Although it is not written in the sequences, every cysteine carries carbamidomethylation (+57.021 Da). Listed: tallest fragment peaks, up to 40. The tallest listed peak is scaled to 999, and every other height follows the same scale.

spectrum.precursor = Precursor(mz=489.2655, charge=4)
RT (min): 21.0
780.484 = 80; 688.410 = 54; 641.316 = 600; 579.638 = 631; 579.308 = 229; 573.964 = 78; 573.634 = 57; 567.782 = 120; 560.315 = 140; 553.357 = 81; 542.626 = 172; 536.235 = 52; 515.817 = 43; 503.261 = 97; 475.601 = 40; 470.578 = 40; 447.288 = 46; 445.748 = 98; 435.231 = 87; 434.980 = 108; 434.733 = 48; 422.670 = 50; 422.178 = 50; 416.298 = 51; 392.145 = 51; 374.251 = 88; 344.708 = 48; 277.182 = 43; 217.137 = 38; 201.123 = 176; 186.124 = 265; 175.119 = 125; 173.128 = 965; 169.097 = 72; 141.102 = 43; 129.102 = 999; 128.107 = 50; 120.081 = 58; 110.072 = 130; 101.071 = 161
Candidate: TVQGSGHQEHINIHKLR (very high)
Chemical formula: C83H136N30O25; Mass error: +1.8 ppm; Species: Homo sapiens; Precursor neutral mass: 1953.033 Da; Residues the ladder does not order: T1-V2, G4-G6, H7-E9, N12-I13, K15-L16
Fragment ions: {"imm Q": 101.071, "imm H": 110.072, "a2+": 173.128, "y1+": 175.119, "b2+": 201.123, "y4++": 277.182, "y3+": 416.298, "y7++": 447.288, "y11+++": 475.601, "y8++": 515.817, "y14+++": 542.626, "y4+": 553.357, "y6+": 780.484}

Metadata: In terms of species, the sample is from Homo sapiens. Digested with trypsin. Precursor fragmentation: HCD.